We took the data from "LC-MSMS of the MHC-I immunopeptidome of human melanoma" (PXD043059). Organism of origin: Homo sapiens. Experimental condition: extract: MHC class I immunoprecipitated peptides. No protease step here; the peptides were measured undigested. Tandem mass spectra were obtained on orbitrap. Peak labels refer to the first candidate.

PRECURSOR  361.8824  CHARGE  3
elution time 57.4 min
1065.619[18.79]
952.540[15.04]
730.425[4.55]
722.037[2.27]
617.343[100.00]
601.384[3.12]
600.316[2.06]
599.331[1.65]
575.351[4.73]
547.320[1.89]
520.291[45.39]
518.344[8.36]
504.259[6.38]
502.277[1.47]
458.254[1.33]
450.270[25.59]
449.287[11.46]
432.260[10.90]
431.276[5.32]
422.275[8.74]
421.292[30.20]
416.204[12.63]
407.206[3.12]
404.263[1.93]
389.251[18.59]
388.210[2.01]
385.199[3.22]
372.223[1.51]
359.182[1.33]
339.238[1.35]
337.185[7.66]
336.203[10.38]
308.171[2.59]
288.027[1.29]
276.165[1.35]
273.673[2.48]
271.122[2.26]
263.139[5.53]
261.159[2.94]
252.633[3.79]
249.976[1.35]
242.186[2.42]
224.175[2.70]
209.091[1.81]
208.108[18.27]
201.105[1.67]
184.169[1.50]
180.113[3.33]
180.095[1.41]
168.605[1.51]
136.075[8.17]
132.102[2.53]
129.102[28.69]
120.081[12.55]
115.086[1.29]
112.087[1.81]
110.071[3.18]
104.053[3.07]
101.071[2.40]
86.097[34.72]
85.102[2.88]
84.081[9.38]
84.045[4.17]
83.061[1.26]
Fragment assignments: 617.34 -> y5, 520.29 -> y4, 86.10 -> imm. L/I, 450.27 -> b4-NH3, 389.25 -> y3, 208.11 -> b2-H2O, 952.54 -> b8, 449.29 -> b4-H2O, 336.20 -> b3-H2O, 84.08 -> imm. K-NH3, 337.19 -> b3-NH3, 730.43 -> y6, 84.05 -> imm. Q-NH3, 385.20 -> int PMR, 104.05 -> imm. M, 132.10 -> y1, 273.67 -> b5-H2O 2+, 242.19 -> int KL, 101.07 -> a1, 600.32 -> y5-NH3, 547.32 -> b5-NH3, 209.09 -> b2-NH3, 112.09 -> imm. R-NH3, 599.33 -> y5-H2O, 372.22 -> y3-NH3, 168.61 -> b3-H2O 2+, 502.28 -> y4-H2O, 339.24 -> int PKL
Peptide: QPKLPMRTL (99%)
Mods: none; Calculated monoisotopic mass: 1082.6270 Da; Precursor error: -1.5 ppm; Share of listed intensity explained: 61%; Species: Homo sapiens; Neutral mass: 1082.625 Da; Residues whose order the peaks leave open: Q1-K3, R7-T8